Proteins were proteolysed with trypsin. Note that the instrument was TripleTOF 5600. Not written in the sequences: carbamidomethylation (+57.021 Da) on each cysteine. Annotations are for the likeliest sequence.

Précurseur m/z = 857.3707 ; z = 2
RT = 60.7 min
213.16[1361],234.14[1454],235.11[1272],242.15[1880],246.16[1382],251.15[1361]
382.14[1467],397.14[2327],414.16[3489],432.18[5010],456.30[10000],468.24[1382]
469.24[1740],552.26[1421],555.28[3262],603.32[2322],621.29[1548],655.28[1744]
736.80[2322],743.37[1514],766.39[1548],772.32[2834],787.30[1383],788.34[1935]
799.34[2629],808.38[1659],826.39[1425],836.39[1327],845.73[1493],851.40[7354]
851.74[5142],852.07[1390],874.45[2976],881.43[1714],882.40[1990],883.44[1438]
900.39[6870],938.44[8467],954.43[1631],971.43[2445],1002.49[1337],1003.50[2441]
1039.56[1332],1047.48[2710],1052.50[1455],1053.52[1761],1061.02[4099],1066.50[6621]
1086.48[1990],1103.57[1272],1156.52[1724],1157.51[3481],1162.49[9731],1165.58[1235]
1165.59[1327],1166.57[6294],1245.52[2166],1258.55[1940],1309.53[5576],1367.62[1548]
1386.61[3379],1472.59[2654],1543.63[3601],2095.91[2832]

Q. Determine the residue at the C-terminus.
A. K, lysine.

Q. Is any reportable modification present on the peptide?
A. Yes. What should be reported: oxidation on M5.

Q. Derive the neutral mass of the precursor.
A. 1712.727 Da; that is (m/z − 1.00728) times 2.

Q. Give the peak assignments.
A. y2 = 234.14, y4 = 468.24, y5 = 555.28, y7 = 799.34, y8 = 900.39, y9 = 1047.48, y10 = 1162.49, y11 = 1309.53, y12 = 1472.59, y12^2+ = 736.80, y13 = 1543.63, y13^2+ = 772.32, b3 = 242.15, b5 = 552.26, y8-H2O = 882.40, y11-CH4SO = 1245.52, internal AYM[+15.9949] = 382.14

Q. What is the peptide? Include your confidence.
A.
#1 GIAYM[+15.9949]DFTDESSFSK (firm)

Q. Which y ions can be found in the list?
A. y2, y4, y5, y7, y8, y9, y10, y11, y12 and y13.

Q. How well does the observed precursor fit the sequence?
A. With a calculated m/z of 857.3693, the error comes to +1.7 ppm.

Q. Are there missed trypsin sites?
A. None.

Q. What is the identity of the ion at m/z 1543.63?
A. Assignment for m/z 1543.63: y13, i.e. the last 13 residues (AYMDFTDESSFSK), charge 1+.